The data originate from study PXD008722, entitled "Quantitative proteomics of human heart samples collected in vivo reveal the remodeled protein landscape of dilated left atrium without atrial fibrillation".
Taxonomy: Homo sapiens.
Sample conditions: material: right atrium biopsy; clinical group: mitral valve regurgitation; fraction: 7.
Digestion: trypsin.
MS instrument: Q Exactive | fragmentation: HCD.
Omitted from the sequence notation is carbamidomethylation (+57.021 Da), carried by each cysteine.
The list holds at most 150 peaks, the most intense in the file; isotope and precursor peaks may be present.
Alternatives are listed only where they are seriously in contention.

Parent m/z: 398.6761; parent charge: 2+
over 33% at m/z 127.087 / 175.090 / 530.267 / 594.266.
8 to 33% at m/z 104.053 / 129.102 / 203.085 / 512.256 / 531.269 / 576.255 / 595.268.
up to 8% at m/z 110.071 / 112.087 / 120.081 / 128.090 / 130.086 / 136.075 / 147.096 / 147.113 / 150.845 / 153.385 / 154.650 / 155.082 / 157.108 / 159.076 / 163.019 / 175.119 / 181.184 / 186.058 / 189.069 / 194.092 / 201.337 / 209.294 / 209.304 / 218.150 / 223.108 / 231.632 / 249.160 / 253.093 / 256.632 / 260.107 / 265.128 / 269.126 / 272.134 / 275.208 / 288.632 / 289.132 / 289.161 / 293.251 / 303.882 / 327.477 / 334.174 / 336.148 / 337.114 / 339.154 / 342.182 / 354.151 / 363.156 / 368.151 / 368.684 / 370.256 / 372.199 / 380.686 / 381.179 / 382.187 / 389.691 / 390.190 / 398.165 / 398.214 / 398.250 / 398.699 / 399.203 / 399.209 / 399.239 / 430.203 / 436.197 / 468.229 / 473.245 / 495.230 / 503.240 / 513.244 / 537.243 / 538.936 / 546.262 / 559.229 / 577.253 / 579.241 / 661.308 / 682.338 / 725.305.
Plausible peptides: {"AMGTM[Oxidation]NR": "high"}
Elemental formula: C29H53N11O11S2; Calculated monoisotopic mass: 795.3367 Da; Intensity explained: 61%; Bonds covered: 6 of 6; Taxon: Homo sapiens; Observed mass: 795.338 Da
Peaks accounted for: {"175.119": "y1", "289.161": "y2", "436.197": "y3", "537.243": "y4", "269.126": "y4++", "594.266": "y5", "725.305": "y6", "363.156": "y6++", "203.085": "b2", "260.107": "b3", "157.108": "y1-H2O", "272.134": "y2-NH3", "372.199": "y3-CH4SO", "473.245": "y4-CH4SO", "530.267": "y5-CH4SO", "576.255": "y5-H2O", "288.632": "y5-H2O++", "661.308": "y6-CH4SO", "354.151": "y6-H2O++", "175.090": "a2", "159.076": "internal GT", "189.069": "internal MG", "104.053": "M immonium", "112.087": "R-NH3 immonium", "289.132": "y5-H2O++ isotope", "531.269": "y5-CH4SO isotope", "577.253": "y5-H2O isotope", "595.268": "y5 isotope"}